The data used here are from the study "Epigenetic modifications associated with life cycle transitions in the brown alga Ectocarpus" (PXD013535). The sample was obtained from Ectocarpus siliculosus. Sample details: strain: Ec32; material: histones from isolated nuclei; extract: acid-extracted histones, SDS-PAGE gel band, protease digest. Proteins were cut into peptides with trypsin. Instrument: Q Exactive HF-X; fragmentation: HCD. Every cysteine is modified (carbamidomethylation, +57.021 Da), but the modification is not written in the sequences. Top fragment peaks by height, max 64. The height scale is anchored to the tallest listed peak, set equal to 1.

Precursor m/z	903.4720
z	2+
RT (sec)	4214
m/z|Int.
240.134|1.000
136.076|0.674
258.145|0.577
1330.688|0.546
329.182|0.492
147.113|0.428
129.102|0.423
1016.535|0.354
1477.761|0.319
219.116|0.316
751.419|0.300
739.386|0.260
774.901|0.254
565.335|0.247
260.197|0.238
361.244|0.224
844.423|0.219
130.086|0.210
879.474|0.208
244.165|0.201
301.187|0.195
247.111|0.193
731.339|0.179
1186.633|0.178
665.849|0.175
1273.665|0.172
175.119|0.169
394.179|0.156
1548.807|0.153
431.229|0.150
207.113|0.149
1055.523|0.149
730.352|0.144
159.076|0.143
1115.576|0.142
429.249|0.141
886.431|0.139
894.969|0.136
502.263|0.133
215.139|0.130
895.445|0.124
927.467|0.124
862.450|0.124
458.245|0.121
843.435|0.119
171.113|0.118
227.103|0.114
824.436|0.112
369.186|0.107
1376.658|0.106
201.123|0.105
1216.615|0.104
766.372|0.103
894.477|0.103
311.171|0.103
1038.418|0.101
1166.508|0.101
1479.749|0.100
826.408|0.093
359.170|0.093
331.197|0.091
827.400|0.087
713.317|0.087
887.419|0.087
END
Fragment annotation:
- y1-H2O, 129.102
- y1-NH3, 130.086
- y1, 147.113
- b2, 159.076
- internal-VA, 171.113
- internal-TV, 201.123
- internal-TL, 215.139
- b3-H2O, 240.134
- b3, 258.145
- y2, 260.197
- a4, 301.187
- b4-H2O, 311.171
- b4, 329.182
- y3, 361.244
- b5-H2O, 458.245
- y5, 565.335
- y12(2+), 665.849
- y13(2+), 739.386
- y6, 751.419
- y14(2+), 774.901
- y15(2+), 824.436
- y7-NH3, 862.450
- y7, 879.474
- b10, 927.467
- y8, 1016.535
- b11, 1055.523
- y10, 1186.633
- y11, 1273.665
- y12, 1330.688
- y13, 1477.761
- y14, 1548.807
Peptide: GTVAFGSGLHQWGFTLK [99%]
Elemental formula: C85H124N22O22; Monoisotopic mass: 1804.9261 Da; Error: +1.9 ppm; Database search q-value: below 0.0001; Measured neutral mass: 1804.929 Da; Residues the ladder does not order: G1-T2, G8-L9, G13-F14